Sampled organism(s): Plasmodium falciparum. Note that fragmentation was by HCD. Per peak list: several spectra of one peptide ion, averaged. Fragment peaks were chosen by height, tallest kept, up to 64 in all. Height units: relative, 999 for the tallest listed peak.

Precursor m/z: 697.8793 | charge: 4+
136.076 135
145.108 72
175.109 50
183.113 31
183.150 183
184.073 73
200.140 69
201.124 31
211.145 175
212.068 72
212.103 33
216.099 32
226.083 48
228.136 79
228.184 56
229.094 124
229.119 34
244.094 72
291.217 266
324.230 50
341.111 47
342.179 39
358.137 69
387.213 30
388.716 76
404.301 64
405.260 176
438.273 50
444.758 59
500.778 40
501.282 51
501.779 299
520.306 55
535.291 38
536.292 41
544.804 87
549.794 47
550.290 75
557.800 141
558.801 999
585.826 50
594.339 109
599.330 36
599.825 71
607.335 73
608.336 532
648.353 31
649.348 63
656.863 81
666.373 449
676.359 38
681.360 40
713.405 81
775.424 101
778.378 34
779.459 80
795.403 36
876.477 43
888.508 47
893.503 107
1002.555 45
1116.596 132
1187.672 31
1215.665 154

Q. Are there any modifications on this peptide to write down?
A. Yes, the peptide is modified: an iTRAQ 4-plex tag on the N-terminus, an iTRAQ 4-plex tag on K1 and an iTRAQ 4-plex tag on K20.

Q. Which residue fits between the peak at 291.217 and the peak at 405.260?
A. Taking the difference yields 114.043, in agreement with asparagine (N), residue mass 114.043.

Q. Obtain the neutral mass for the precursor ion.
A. Taking the proton mass 1.00728 off the m/z and then multiplying by 4 gives 2787.488 Da.

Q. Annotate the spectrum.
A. [(291.217, "y1"), (405.260, "y2"), (666.373, "y4"), (779.459, "y5"), (893.503, "y6"), (775.424, "b4"), (888.508, "b5"), (444.758, "b5^2"), (1002.555, "b6"), (501.779, "b6^2"), (1116.596, "b7"), (558.801, "b7^2"), (1215.665, "b8"), (608.336, "b8^2"), (656.863, "b9^2"), (713.405, "b10^2"), (649.348, "y4-NH3"), (876.477, "y6-NH3"), (549.794, "b7-H2O^2"), (550.290, "b7-NH3^2"), (599.330, "b8-H2O^2"), (599.825, "b8-NH3^2"), (648.353, "b9-NH3^2"), (1187.672, "a8"), (183.150, "int. PI-CO"), (200.140, "int. IN-CO"), (201.124, "int. DI-CO"), (211.145, "int. PI"), (216.099, "int. NE-CO"), (226.083, "int. NE-H2O"), (228.136, "int. IN"), (229.094, "int. NN"), (229.119, "int. DI"), (244.094, "int. NE"), (324.230, "int. PII"), (342.179, "int. INN"), (358.137, "int. NNE"), (438.273, "int. PIIN"), (681.360, "int. PIINNE"), (145.108, "tag ion")]

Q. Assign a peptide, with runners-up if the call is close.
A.
- [+144.1021]-K[+144.1021]NEDINNVPIINNENIFNNK[+144.1021] - very strong, 99%